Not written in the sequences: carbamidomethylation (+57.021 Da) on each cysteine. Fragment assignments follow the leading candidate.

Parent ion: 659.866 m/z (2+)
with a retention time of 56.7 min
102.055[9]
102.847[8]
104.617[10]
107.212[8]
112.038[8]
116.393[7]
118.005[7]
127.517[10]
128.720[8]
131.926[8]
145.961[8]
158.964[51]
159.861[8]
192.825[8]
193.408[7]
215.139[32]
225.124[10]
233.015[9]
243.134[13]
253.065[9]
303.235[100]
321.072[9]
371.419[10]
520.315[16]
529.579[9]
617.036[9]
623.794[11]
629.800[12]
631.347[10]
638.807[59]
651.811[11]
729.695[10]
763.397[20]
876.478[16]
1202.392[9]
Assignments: {"y4": 520.315, "y6": 763.397, "y7": 876.478, "b2": 243.134, "y5-NH3": 631.347, "b2-H2O": 225.124, "a1": 102.055, "a2": 215.139}
Top candidate: ELSLLDQPYIK 0.90
Calculated mass: 1317.7180 Da | Matched intensity: 23% | Cleavages seen: 4 of 10 | Protein's organism: Synechocystis sp. | Observed mass: 1317.717 Da | Order not fixed by the main ion series: E1-L2, S3-L4, D6-Q7, P8-K11

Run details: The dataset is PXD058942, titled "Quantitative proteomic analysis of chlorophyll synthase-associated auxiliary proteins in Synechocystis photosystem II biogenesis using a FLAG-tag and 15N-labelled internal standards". Species: Synechocystis sp. PCC 6803. Conditions of this sample: strain: FLAG-ChlG/ΔchlG/ΔhliC; genotype: FLAG-tagged ChlG, chlG deletion, hliC knockout; material: thylakoid membranes; treatment: high light (300 µmol photons m-2 s-1); time: 2 h high light; medium: BG11; extract: anti-FLAG pulldown of FLAG-ChlG complexes. Protein digestion was performed with trypsin. Instrument for these spectra: Q Exactive HF.